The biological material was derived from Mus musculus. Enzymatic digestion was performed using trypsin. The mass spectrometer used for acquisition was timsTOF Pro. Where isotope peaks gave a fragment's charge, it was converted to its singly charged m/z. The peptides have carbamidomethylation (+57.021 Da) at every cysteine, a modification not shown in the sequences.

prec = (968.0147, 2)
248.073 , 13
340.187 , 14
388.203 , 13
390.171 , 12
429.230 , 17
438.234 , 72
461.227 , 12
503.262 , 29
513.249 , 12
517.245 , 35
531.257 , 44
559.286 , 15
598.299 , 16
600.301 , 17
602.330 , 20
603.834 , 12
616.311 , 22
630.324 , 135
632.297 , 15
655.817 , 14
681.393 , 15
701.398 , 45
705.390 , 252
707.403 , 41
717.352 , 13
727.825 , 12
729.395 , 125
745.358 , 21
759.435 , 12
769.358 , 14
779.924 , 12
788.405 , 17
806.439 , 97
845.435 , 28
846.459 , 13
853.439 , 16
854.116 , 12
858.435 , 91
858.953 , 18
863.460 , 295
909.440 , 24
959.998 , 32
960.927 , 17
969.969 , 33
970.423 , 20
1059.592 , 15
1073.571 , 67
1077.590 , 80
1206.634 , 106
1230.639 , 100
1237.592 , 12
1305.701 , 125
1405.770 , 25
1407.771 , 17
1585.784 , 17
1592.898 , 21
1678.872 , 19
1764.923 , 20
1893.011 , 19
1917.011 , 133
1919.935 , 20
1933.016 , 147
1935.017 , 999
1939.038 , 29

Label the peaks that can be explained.
  438.234 y4
  705.390 y7
  806.439 y8
  863.460 y9
  1077.590 y10
  1206.634 y11
  1305.701 y12
  759.435 y14^2
  1764.923 y16
  531.257 b5
  630.324 b6
  729.395 b7
  858.435 b8
  1230.639 b11
  513.249 b5-H2O
  503.262 a5
  602.330 a6
  701.398 a7
  1935.017 precursor
  559.286 int PGLSFG

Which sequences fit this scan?
GISCIVVEK[hydroxyisobutyryl]GTPGLSFGK - 90%

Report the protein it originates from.
Isobutyryl-CoA dehydrogenase, mitochondrial (Acad8, Q9D7B6), residues 212 to 229.

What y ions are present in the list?
y4, y7, y8, y9, y10, y11, y12, y14 and y16.

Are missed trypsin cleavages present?
None.